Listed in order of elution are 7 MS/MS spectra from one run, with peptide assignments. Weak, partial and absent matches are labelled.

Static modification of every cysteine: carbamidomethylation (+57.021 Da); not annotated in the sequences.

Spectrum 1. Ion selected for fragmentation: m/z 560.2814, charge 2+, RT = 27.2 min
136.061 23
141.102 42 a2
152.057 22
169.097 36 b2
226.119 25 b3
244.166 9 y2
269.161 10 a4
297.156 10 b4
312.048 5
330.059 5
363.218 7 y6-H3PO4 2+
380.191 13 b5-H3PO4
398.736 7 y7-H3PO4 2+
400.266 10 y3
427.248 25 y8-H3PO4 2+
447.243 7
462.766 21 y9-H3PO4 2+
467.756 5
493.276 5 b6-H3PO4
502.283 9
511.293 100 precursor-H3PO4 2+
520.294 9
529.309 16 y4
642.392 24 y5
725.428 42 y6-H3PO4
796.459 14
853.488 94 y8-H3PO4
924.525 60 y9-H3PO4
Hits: {"PAGAT(+79.97)LERPK": 0.99}
Matched intensity: 85%
Protein: Receptor tyrosine-protein kinase erbB-2 (ERBB2, P04626)
Taxon: Homo sapiens
Residues whose order the peaks leave open: P1-A2, P9-K10

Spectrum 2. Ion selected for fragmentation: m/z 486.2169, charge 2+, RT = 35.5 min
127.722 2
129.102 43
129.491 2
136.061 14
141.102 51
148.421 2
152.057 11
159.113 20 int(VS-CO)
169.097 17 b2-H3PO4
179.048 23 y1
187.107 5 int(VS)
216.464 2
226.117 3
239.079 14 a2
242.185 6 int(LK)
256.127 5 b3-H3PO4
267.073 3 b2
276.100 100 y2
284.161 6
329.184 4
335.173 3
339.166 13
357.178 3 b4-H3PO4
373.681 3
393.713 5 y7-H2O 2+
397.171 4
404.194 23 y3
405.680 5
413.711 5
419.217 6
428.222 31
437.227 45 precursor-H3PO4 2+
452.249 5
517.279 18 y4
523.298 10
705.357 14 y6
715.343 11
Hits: {"S(+79.97)VSTLKPC": 0.98}
Matched intensity: 56%
Protein: Protein MON2 homolog (MON2, Q7Z3U7)
Taxon: Homo sapiens
Residues whose order the peaks leave open: S1-V2, S3-T4

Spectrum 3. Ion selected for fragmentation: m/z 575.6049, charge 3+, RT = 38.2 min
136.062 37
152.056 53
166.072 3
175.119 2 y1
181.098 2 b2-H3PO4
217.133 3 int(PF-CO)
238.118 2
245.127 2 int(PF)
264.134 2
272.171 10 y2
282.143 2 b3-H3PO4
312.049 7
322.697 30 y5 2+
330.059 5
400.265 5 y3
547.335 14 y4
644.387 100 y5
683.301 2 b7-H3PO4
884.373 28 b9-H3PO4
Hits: {"T(+79.97)PTQTN(+0.98)GSNVPFKPR": 0.80, "T(+79.97)PTQTNGSN(+0.98)VPFKPR": 0.05, "none of these": 0.15}
Protein: General transcription factor II-I (GTF2I, P78347)
Taxon: Homo sapiens

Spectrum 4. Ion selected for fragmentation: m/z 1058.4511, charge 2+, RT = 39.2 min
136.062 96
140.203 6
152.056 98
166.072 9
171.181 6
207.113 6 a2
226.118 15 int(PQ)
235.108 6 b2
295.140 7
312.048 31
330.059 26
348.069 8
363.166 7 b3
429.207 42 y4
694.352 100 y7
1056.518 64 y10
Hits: {"YAQTS(+79.97)PQGM(+15.99)PQHPPAPQGQ": 0.80, "YAQT(+79.97)SPQGM(+15.99)PQHPPAPQGQ": 0.10}
These differ only in where the modification sits.
Protein: Far upstream element-binding protein 1 (FUBP1, Q96AE4)
Taxon: Homo sapiens

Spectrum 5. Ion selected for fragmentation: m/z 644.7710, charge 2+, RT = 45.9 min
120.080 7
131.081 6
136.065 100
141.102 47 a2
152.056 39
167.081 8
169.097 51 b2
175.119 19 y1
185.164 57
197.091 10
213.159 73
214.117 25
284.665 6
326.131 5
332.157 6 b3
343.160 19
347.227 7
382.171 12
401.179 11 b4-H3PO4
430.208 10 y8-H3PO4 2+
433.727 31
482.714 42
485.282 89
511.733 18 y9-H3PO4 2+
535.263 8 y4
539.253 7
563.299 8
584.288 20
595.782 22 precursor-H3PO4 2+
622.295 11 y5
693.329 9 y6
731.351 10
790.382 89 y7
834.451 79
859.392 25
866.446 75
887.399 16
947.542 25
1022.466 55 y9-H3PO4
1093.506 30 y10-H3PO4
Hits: {"PAYS(+79.97)PASWSSR": 0.99}
Matched intensity: 33%
Protein: Plakophilin-3 (PKP3, Q9Y446)
Taxon: Homo sapiens
Residues whose order the peaks leave open: P1-A2, W8-S10

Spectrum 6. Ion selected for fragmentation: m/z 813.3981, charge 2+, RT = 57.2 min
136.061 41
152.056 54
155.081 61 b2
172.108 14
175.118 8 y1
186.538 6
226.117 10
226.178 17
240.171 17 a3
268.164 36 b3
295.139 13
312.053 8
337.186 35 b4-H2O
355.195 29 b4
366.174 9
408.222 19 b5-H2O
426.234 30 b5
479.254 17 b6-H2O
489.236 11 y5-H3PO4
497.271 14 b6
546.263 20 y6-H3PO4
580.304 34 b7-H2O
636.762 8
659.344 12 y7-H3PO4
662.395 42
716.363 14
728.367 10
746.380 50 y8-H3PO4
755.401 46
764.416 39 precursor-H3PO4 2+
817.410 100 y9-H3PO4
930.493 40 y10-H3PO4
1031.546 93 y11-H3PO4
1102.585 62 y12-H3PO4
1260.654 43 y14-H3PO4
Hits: {"PGLSAATLASLGGTSS(+79.97)R": 0.40, "PGLSAATLASLGGTS(+79.97)SR": 0.40, "PGLSAATLASLGGT(+79.97)SSR": 0.20}
These differ only in where the modification sits.
Protein: Leucine-rich repeat flightless-interacting protein 1 (LRRFIP1, Q32MZ4)
Taxon: Homo sapiens

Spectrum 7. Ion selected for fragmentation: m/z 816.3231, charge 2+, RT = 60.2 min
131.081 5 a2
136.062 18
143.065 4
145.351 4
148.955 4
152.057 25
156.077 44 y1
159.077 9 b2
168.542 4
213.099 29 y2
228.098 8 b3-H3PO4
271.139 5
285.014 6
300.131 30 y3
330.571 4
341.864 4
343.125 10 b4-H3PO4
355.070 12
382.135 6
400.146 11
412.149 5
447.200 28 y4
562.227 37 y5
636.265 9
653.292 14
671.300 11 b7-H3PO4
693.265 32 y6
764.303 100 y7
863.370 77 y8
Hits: {"SAS(+79.97)DNTLVAMDFSGH": 0.65, "SASDNT(+79.97)LVAMDFSGH": 0.30}
These differ only in where the modification sits.
Protein: Growth factor receptor-bound protein 7 (GRB7, Q14451)
Taxon: Homo sapiens

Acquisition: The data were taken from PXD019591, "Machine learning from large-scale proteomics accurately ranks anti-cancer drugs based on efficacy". The biological material was derived from Homo sapiens. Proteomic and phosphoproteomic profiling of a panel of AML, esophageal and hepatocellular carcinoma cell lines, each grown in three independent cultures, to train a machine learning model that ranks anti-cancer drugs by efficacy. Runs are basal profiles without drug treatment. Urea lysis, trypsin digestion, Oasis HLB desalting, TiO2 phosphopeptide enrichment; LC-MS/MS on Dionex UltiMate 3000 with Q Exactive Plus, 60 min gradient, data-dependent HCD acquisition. Recorded for this sample: material: cancer cell line. Protease for the digest: trypsin. MS instrument: Q Exactive Plus.